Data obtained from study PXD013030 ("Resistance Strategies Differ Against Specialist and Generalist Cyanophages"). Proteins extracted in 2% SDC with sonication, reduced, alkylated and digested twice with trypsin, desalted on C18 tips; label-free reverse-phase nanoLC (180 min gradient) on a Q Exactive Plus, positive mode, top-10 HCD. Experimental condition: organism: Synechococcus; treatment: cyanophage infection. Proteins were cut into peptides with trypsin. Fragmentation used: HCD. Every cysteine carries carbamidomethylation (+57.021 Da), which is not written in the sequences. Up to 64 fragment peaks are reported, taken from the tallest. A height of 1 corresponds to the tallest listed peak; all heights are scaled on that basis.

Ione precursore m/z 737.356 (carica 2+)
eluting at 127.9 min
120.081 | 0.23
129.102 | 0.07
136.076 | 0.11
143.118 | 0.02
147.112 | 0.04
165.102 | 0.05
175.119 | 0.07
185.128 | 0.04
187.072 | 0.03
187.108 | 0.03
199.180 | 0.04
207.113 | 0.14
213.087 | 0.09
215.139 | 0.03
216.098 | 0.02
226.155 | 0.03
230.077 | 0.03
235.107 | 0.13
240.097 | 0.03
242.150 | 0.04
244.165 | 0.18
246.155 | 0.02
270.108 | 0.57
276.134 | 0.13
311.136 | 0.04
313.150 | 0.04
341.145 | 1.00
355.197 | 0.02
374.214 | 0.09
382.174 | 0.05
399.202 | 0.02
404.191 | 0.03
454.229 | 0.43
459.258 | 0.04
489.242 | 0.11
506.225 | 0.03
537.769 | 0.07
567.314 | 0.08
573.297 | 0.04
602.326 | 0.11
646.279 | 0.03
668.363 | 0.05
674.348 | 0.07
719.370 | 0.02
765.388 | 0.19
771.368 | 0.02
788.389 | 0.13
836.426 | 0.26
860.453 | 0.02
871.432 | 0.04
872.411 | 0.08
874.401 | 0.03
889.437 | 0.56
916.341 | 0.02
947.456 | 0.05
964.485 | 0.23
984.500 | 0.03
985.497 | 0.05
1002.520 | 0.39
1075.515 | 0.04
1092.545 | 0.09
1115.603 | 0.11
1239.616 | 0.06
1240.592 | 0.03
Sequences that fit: {"AYFQQAYIDQAR": "very likely, 90%"}
Formula: C67H96N18O20; Calculated monoisotopic mass: 1472.7048 Da; Matched intensity: 30%; Backbone bonds with an ion: 10 of 11; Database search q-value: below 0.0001; Precursor neutral mass: 1472.697 Da; Stretches of unproven order: A1-Y2
Peak annotations:
120.081 | 0.23 F immonium
129.102 | 0.07 ?
136.076 | 0.11 Y immonium
143.118 | 0.02 ?
147.112 | 0.04 ?
165.102 | 0.05 ?
175.119 | 0.07 y1
185.128 | 0.04 ?
187.072 | 0.03 ?
187.108 | 0.03 ?
199.180 | 0.04 ?
207.113 | 0.14 a2
213.087 | 0.09 ?
215.139 | 0.03 ?
216.098 | 0.02 ?
226.155 | 0.03 ?
230.077 | 0.03 ?
235.107 | 0.13 b2
240.097 | 0.03 ?
242.150 | 0.04 ?
244.165 | 0.18 ?
246.155 | 0.02 y2
270.108 | 0.57 ?
276.134 | 0.13 ?
311.136 | 0.04 ?
313.150 | 0.04 ?
341.145 | 1.00 ?
355.197 | 0.02 ?
374.214 | 0.09 y3
382.174 | 0.05 b3
399.202 | 0.02 ?
404.191 | 0.03 internal FQQ
454.229 | 0.43 ?
459.258 | 0.04 ?
489.242 | 0.11 y4
506.225 | 0.03 ?
537.769 | 0.07 y9-H2O²⁺
567.314 | 0.08 ?
573.297 | 0.04 ?
602.326 | 0.11 y5
646.279 | 0.03 ?
668.363 | 0.05 ?
674.348 | 0.07 ?
719.370 | 0.02 ?
765.388 | 0.19 y6
771.368 | 0.02 ?
788.389 | 0.13 ?
836.426 | 0.26 y7
860.453 | 0.02 ?
871.432 | 0.04 ?
872.411 | 0.08 ?
874.401 | 0.03 ?
889.437 | 0.56 ?
916.341 | 0.02 ?
947.456 | 0.05 y8-NH3
964.485 | 0.23 y8
984.500 | 0.03 ?
985.497 | 0.05 ?
1002.520 | 0.39 ?
1075.515 | 0.04 y9-NH3
1092.545 | 0.09 y9
1115.603 | 0.11 ?
1239.616 | 0.06 y10
1240.592 | 0.03 ?